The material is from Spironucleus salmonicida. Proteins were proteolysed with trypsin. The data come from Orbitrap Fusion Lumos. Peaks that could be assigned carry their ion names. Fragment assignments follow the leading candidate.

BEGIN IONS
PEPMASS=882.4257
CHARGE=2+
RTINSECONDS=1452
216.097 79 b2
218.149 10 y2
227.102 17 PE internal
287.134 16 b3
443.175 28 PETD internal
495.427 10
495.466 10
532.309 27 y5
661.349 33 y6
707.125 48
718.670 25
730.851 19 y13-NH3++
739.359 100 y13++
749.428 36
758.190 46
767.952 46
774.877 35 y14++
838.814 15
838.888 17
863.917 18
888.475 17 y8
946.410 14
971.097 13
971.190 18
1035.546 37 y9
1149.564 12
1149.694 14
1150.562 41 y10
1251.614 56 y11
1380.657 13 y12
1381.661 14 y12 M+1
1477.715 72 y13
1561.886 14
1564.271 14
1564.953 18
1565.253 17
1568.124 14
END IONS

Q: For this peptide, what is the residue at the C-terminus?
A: Lysine, K.

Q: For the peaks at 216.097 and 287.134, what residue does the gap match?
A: The gap comes to 71.037. The residue that fits is alanine (A), residue mass 71.037.

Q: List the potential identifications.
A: TNAPETDFQVENSLAK
Est. probability: 99%
Alternatives: none close

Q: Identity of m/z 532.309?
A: It is y5 at m/z 532.309: the last 5 residues (NSLAK), charge 1+.

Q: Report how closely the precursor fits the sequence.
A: Using the theoretical m/z of 882.4260, one obtains an error of -0.3 ppm.

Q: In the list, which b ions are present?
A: b2 and b3.

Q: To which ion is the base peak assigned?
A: m/z 739.359 corresponds to y13++, i.e. the last 13 residues (PETDFQVENSLAK), charge 2+.